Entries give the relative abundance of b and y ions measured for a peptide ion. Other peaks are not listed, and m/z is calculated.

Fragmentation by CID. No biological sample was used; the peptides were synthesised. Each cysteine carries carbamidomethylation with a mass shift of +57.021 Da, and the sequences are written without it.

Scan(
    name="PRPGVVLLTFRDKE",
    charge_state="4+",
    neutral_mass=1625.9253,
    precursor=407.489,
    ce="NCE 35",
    mass=np.array([148.060,254.161,276.155,303.690,341.194,347.680,351.214,360.232,374.217,391.182,398.203,416.774,454.745,458.598,467.298,493.965,507.304,510.631,511.287,547.283,560.822,606.372,638.867,694.352,719.456,795.400]),
    y=np.array([1,17,2,21,9,1,2,11,11,2,5,2,67,30,2,2,33,7,100,2,24,11,1,1,2,4]),
    annotation=["y1","b2","y2","b6^2+","y8^3+","y5^2+","b3","b7^2+","y9^3+","y3","y6^2+","b8^2+","y7^2+","y12^3+","b9^2+","b13^3+","b5","y13^3+","y8^2+","y4","y9^2+","b6","y11^2+","y5","b7","y6"]
)

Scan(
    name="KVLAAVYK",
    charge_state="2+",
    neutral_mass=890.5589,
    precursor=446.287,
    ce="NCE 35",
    mass=np.array([147.113,228.171,291.702,310.176,341.255,409.245,412.292,480.282,483.329,551.319,582.397,664.403,745.461,763.471]),
    y=np.array([2,8,5,8,2,5,2,5,2,15,8,100,12,98]),
    annotation=["y1","b2","b6^2+","y2","b3","y3","b4","y4","b5","y5","b6","y6","b7","y7"]
)

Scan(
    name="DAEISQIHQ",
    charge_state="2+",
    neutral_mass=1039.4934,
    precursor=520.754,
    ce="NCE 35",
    mass=np.array([147.076,187.071,284.135,306.659,316.114,363.201,397.219,427.722,429.198,447.719,463.241,525.278,612.310,644.289,725.394,757.373,854.437,894.432]),
    y=np.array([4,15,25,2,47,1,32,17,44,13,2,3,100,16,54,18,10,55]),
    annotation=["y1","b2","y2","y5^2+","b3","y6^2+","y3","y7^2+","b4","b8^2+","y8^2+","y4","y5","b6","y6","b7","y7","b8"]
)

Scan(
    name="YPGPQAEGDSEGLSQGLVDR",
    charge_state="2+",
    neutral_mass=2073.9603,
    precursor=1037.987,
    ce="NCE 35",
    mass=np.array([389.214,415.198,502.298,543.256,559.320,580.799,614.293,638.312,687.378,743.336,774.410,800.357,830.892,879.419,887.495,907.929,915.384,944.516,956.456,1002.416,1073.559,1131.459,1160.591,1188.480,1275.618,1301.564,1332.639,1388.596,1461.682,1516.655,1532.719,1686.761,1757.830,1785.829,1814.852,1900.856]),
    y=np.array([7,2,5,6,25,8,9,5,13,22,56,3,3,22,12,42,64,58,96,7,13,10,100,3,12,10,83,3,36,5,32,3,3,3,10,10]),
    annotation=["y3","b4","y4","b5","y5","y11^2+","b6","y12^2+","y6","b7","y7","b8","y16^2+","y17^2+","y8","y18^2+","b9","y9","y19^2+","b10","y10","b11","y11","b12","y12","b13","y13","b14","y14","b15","y15","b17","y17","b18","y18","b19"]
)

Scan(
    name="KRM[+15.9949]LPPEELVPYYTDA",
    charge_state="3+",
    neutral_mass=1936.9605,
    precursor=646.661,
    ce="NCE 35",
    mass=np.array([205.082,216.623,306.130,432.239,434.739,469.193,499.260,545.323,555.802,605.337,632.256,653.863,729.309,735.395,739.428,816.926,828.377,867.450,868.471,905.440,924.964]),
    y=np.array([4,4,6,1,1,6,3,25,3,100,16,2,23,44,2,78,3,85,20,31,41]),
    annotation=["y2","b3^2+","y3","b3","b7^2+","y4","b8^2+","b4","b9^2+","b10^2+","y5","b11^2+","y6","b12^2+","b6","b13^2+","y7","b14^2+","b7","y15^2+","b15^2+"]
)

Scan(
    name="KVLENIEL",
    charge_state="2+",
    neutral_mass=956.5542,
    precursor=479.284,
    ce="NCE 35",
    mass=np.array([228.171,261.145,341.255,349.216,374.229,413.737,470.297,488.271,584.340,617.314,697.424,730.398,826.467]),
    y=np.array([3,13,10,5,6,50,44,4,9,9,47,4,100]),
    annotation=["b2","y2","b3","b6^2+","y3","b7^2+","b4","y4","b5","y5","b6","y6","b7"]
)

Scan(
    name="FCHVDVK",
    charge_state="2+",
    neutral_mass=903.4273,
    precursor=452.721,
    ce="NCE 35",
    mass=np.array([147.113,246.181,299.171,308.106,361.208,379.668,445.165,460.277,544.234,597.336,659.261,757.366,758.329]),
    y=np.array([4,63,3,10,3,4,4,2,3,29,100,2,6]),
    annotation=["y1","y2","y5^2+","b2","y3","b6^2+","b3","y4","b4","y5","b5","y6","b6"]
)

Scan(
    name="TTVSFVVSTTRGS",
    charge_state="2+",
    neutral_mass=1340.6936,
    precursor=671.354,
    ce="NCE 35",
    mass=np.array([319.172,389.203,420.220,521.268,536.271,570.306,590.322,608.300,618.833,635.340,707.368,734.408,806.437,821.440,922.488,953.505,1023.536,1040.537,1139.605,1179.637]),
    y=np.array([18,7,32,43,11,14,75,100,71,29,82,25,54,14,7,18,7,25,14,21]),
    annotation=["y3","b4","y4","y5","b5","y11^2+","b11^2+","y6","b12^2+","b6","y7","b7","y8","b8","b9","y9","b10","y10","y11","b11"]
)

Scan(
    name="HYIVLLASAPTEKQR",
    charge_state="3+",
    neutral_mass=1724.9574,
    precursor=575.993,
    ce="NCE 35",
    mass=np.array([216.140,301.130,303.178,313.687,370.229,379.711,405.747,414.214,415.230,431.272,449.263,458.746,494.265,513.282,533.308,550.807,560.315,607.349,626.366,656.883,661.363,712.401,713.425,739.450,758.416,776.430,794.956,810.487,829.453,897.519,916.485,968.556,987.522,1100.606]),
    y=np.array([2,23,4,1,21,39,14,4,12,6,8,11,9,8,1,15,8,10,35,21,8,2,99,27,100,2,81,11,10,5,16,4,7,1]),
    annotation=["y3^2+","b2","y2","b5^2+","b6^2+","y6^2+","b7^2+","b3","y7^2+","y3","b8^2+","y8^2+","y9^2+","b4","b10^2+","y10^2+","y4","y11^2+","b5","y12^2+","y5","b13^2+","y13^2+","b6","y6","b14^2+","y14^2+","b7","y7","b8","y8","b9","y9","y10"]
)

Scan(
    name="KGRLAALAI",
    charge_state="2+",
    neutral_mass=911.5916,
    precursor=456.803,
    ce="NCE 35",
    mass=np.array([132.102,203.139,299.195,316.223,342.225,355.737,387.260,391.256,526.346,597.383,710.467,781.504,784.504]),
    y=np.array([2,16,4,3,13,52,1,100,6,11,30,14,12]),
    annotation=["y1","y2","b6^2+","y3","b3","b7^2+","y4","b8^2+","b5","b6","b7","b8","y8"]
)